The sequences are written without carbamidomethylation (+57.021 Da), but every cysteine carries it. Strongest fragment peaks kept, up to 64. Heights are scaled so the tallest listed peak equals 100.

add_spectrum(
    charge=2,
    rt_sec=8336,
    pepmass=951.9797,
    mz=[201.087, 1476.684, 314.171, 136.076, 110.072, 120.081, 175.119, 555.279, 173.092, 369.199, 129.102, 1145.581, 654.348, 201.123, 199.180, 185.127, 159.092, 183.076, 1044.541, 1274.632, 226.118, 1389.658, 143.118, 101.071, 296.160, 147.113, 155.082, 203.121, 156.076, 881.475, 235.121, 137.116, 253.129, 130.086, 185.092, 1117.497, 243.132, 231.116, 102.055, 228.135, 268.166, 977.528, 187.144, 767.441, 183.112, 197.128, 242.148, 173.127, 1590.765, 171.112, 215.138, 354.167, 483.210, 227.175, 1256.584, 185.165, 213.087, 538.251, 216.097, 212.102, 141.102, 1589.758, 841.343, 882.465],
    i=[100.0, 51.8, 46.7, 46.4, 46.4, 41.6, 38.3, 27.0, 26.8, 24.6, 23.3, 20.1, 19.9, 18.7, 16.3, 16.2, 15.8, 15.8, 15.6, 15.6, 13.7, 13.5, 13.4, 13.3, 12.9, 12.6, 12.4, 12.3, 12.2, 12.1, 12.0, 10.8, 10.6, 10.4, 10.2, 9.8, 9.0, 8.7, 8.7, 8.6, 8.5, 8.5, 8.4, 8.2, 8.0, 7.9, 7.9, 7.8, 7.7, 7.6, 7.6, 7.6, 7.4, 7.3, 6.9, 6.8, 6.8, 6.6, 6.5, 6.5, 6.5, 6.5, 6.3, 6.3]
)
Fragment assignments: 102.055 (a1) | 110.072 (imm. H) | 136.076 (imm. Y) | 159.092 (imm. W) | 173.092 (a2) | 173.127 (internal IS-CO) | 175.119 (y1) | 183.076 (b2-H2O) | 183.112 (internal IS-H2O) | 185.127 (internal AL) | 199.180 (internal LI-CO) | 201.087 (b2) | 201.123 (internal IS) | 227.175 (internal LI) | 228.135 (internal NI) | 296.160 (b3-H2O) | 314.171 (b3) | 369.199 (y3) | 538.251 (y4-NH3) | 555.279 (y4) | 654.348 (y5) | 881.475 (y7) | 1044.541 (y8) | 1145.581 (y9) | 1274.632 (y10) | 1389.658 (y11) | 1476.684 (y12) | 1589.758 (y13) | 1590.765 (y13 iso1)
Best hit: EALISDETYNIVWGHR [firm]
Modifications: none
Precursor error: +9.3 ppm
Taxon: Homo sapiens
Neutral mass: 1901.945 Da

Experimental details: The biological material was derived from Homo sapiens. Conditions of this sample: material: breast tumour tissue (FFPE) spiked with super-SILAC mix. Cleavage enzyme: trypsin. MS/MS fragmentation: HCD.